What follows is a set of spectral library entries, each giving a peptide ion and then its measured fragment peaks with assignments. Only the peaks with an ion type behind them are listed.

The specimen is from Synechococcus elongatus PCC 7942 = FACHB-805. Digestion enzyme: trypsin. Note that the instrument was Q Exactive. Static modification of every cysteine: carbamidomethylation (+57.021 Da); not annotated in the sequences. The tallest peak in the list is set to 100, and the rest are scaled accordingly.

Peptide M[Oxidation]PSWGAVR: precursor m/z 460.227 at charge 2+
* 112.087 | 15 <immonium R-NH3>
* 158.092 | 35 <y1-NH3>
* 159.092 | 26 <immonium W>
* 175.119 | 100 <y1>
* 181.097 | 81 <b2-CH4SO>
* 217.100 | 13 <a2>
* 245.095 | 26 <b2>
* 257.160 | 17 <y2-NH3>
* 268.129 | 11 <b3-CH4SO>
* 274.187 | 17 <y2>
* 345.224 | 23 <y3>
* 386.709 | 12 <y7++>
* 402.246 | 95 <y4>
* 428.227 | 96 <parent-CH4SO++>
* 588.325 | 63 <y5>
* 675.357 | 71 <y6>
* 772.409 | 38 <y7>
Reliability: 99%

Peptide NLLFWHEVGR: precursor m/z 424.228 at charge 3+
* 102.055 | 4 <immonium E>
* 110.072 | 51 <immonium H>
* 112.087 | 5 <immonium R-NH3>
* 120.081 | 100 <immonium F>
* 158.092 | 8 <y1-NH3>
* 159.092 | 55 <immonium W>
* 175.119 | 17 <y1>
* 199.180 | 7 <int. LL-CO>
* 200.139 | 79 <a2>
* 211.108 | 4 <b2-NH3>
* 215.114 | 9 <y2-NH3>
* 227.175 | 4 <int. LL>
* 228.134 | 13 <b2>
* 232.140 | 17 <y2>
* 233.165 | 18 <int. LF-CO>
* 239.114 | 4 <int. HE-CO>
* 261.160 | 5 <int. LF>
* 267.109 | 12 <int. HE>
* 299.158 | 74 <y5++>
* 306.160 | 11 <int. FW-CO>
* 324.145 | 13 <int. WH>
* 331.208 | 39 <y3>
* 334.155 | 5 <int. FW>
* 383.685 | 32 <y6-NH3++>
* 392.198 | 20 <y6++>
* 442.240 | 6 <y4-H2O>
* 453.185 | 5 <int. WHE>
* 460.251 | 59 <y4>
* 465.733 | 12 <y7++>
* 471.212 | 5 <int. FWH>
* 522.274 | 5 <y8++>
* 580.283 | 4 <y5-NH3>
* 597.310 | 64 <y5>
* 783.389 | 26 <y6>
* 930.455 | 6 <y7>
Reliability: 99%